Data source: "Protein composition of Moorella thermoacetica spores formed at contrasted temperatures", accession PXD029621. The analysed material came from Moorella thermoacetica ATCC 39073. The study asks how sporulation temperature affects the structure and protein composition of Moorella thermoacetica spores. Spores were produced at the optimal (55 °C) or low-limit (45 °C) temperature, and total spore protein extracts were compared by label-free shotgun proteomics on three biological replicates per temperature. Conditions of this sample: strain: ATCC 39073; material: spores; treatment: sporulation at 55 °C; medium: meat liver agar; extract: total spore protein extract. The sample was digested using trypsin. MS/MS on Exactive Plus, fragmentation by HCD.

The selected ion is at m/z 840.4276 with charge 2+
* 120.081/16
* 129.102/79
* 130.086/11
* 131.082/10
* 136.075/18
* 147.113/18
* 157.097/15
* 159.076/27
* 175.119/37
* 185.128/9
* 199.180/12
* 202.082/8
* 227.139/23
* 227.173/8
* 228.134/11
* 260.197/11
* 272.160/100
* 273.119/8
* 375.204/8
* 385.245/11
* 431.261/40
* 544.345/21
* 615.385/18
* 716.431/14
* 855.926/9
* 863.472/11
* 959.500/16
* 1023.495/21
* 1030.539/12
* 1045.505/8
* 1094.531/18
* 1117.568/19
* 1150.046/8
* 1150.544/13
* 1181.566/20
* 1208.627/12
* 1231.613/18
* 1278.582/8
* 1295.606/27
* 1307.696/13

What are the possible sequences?
SALLNSAC(cam)M(ox)TALGNIK (high)

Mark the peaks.
129.10 -> y1-H2O, 130.09 -> y1-NH3, 131.08 -> a2, 147.11 -> y1, 159.08 -> b2, 185.13 -> internal-AL, 199.18 -> internal-LL-CO, 202.08 -> internal-NS, 227.17 -> internal-LL, 228.13 -> internal-LN, 260.20 -> y2, 272.16 -> b3, 273.12 -> internal-NSA, 385.25 -> b4, 431.26 -> y4, 544.35 -> y5, 615.39 -> y6, 716.43 -> y7, 863.47 -> y8, 959.50 -> y9-CH4SO, 1023.50 -> y9, 1030.54 -> y10-CH4SO, 1094.53 -> y10, 1117.57 -> y11-CH4SO, 1181.57 -> y11, 1231.61 -> y12-CH4SO, 1278.58 -> y12-NH3, 1295.61 -> y12

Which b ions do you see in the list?
b2, b3 and b4.

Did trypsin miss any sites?
Missed cleavages: none.

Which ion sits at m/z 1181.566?
That peak, m/z 1181.566, is y11: the last 11 residues (SACMTALGNIK), charge 1+.

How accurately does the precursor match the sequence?
theoretical_mz=840.4264; error=+1.4 ppm.